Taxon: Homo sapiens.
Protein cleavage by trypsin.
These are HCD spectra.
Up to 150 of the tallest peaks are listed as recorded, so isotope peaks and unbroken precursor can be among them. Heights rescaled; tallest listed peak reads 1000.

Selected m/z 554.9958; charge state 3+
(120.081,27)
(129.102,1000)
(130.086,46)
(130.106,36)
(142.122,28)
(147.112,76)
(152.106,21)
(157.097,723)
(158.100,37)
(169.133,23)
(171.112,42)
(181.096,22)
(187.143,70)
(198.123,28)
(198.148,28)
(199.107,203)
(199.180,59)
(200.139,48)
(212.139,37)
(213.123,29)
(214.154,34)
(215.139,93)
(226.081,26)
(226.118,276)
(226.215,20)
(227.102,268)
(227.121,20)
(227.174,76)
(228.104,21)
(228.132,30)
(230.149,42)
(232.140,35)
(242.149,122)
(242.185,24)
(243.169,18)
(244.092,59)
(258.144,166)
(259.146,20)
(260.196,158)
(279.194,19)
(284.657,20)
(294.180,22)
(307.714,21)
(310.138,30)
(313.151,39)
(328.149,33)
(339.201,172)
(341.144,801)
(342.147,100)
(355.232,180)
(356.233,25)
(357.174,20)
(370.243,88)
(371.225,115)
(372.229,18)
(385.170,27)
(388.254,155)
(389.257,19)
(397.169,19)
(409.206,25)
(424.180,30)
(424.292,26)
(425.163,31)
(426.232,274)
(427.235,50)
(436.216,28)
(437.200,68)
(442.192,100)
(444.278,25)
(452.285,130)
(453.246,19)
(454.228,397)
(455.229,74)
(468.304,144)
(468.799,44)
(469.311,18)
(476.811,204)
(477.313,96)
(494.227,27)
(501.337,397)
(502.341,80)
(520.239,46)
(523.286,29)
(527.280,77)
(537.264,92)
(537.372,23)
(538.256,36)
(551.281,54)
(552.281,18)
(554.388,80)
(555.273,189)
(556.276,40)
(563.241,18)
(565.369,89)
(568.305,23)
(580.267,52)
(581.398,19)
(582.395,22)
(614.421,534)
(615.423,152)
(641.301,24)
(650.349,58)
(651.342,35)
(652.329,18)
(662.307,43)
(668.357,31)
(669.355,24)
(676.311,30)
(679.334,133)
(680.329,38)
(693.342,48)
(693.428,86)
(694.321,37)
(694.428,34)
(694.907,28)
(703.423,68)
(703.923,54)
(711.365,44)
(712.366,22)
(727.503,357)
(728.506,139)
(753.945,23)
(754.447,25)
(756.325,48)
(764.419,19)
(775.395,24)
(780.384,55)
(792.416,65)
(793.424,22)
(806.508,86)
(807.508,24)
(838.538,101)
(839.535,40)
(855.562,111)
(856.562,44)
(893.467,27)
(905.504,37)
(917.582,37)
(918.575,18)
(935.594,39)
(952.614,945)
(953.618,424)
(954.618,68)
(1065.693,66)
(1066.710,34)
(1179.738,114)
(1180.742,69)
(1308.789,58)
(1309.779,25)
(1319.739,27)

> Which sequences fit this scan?
(carb)-ITPENLPQILLQLK
Probability: 99%

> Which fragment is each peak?
  129.102 a1
  952.614 y8
  341.144 internal-PEN
  157.097 b1
  614.421 y5
  953.618 y8 iso1
  501.337 y4
  454.228 internal-PENL
  727.503 y6
  226.118 internal-PQ
  227.102 internal-PE
  476.811 y8 2+
  199.107 internal-TP
  355.232 internal-QIL
  339.201 internal-LPQ
  258.144 b2
  260.196 y2
  388.254 y3
  615.423 y5 iso1
  728.506 y6 iso1
  679.334 internal-PENLPQ
  452.285 internal-LPQI
  242.149 internal-QI
  371.225 y3-NH3
  1179.738 y10
  855.562 y7
  838.538 y7-NH3
  342.147 internal-PEN iso1
  442.192 internal-TPEN
  477.313 y8 2+ iso1
  565.369 internal-PQILL
  370.243 y3-H2O
  693.428 internal-PQILLQ
  502.341 y4 iso1
  147.112 y1
  227.174 internal-IL
  455.229 internal-PENL iso1
  1180.742 y10 iso1
  703.423 y12 2+
  954.618 y8 iso2
  1065.693 y9
  244.092 internal-EN
  199.180 internal-IL-CO
  1308.789 y11
  551.281 internal-PENLP
  703.923 y12 2+ iso1
  580.267 b5-H2O
  200.139 internal-NL-CO
  130.086 y1-NH3
  711.365 b6
  856.562 y7 iso1
  230.149 a2
  171.112 internal-TP-CO
  839.535 y7-NH3 iso1
  935.594 y8-NH3
  158.100 b1 iso1
  130.106 a1 iso1
  214.154 internal-QI-CO
  694.428 internal-PQILLQ iso1
  328.149 internal-TPE
  228.132 internal-NL
  310.138 internal-TPE-H2O
  198.123 internal-PQ-CO
  694.907 y12-NH3 2+
  226.081 internal-EN-H2O
  754.447 y13 2+ iso1
  356.233 internal-QIL iso1
  242.185 y2-H2O
  753.945 y13 2+
  712.366 b6 iso1
  181.096 internal-TP-H2O
  307.714 y5 2+
  228.104 internal-PE iso1
  227.121 internal-PQ iso1
  259.146 b2 iso1
  357.174 internal-ENL
  389.257 y3 iso1
  453.246 internal-NLPQ
  552.281 internal-PENLP iso1
  243.169 y2-NH3
  372.229 y3-NH3 iso1

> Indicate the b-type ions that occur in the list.
b1, b2 and b6.